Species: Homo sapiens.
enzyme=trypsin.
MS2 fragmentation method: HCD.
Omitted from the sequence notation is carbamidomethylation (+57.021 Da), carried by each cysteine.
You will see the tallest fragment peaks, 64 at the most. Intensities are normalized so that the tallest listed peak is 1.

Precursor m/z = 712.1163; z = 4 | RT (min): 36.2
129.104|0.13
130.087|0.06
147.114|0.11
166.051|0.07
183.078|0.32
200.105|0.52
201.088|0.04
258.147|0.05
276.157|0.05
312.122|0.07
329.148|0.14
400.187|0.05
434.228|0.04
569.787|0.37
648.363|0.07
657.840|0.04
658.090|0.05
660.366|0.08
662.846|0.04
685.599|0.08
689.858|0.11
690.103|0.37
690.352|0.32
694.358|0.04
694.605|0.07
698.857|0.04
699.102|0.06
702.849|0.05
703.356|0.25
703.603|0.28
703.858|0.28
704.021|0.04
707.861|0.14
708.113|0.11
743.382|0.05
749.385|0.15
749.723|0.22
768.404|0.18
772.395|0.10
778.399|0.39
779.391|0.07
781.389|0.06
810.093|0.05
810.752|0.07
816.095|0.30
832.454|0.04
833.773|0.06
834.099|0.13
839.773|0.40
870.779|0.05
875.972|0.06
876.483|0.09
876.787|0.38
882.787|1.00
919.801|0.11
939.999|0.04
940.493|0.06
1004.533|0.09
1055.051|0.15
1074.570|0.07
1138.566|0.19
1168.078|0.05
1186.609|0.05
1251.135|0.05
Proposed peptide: AQEALSHTEQSKSELSSRLDTLSAEK
Est. probability: 0.99
Modified residues: none; Formula: C117H197N35O47; Theoretical neutral mass: 2844.4101 Da; Intensity explained: 56%; Bond coverage: 17 of 25; Organism: Homo sapiens; Order not shown by the fragments: T8-E9, S13-E14, L15-R18, L19-D20, T21-L22, S23-A24
Fragment assignments:
882.787,y24+++
200.105,b2
839.773,y23+++
778.399,y21+++
183.078,b2-NH3
816.095,y22+++
749.723,y20+++ isotope
768.404,y14++
1055.051,y19++
749.385,y20+++
329.148,b3
707.861,precursor-NH3++++
129.104,y1-H2O
708.113,precursor-NH3++++ isotope
147.114,y1
876.483,y8
660.366,y12++
312.122,b3-NH3
648.363,y6
694.605,y25++++ isotope
940.493,y17++ isotope
875.972,y16++
130.087,y1-NH3
400.187,b4
258.147,y2-H2O
276.157,y2
434.228,y4
832.454,y15++
694.358,y25++++
939.999,y17++
201.088,int. EA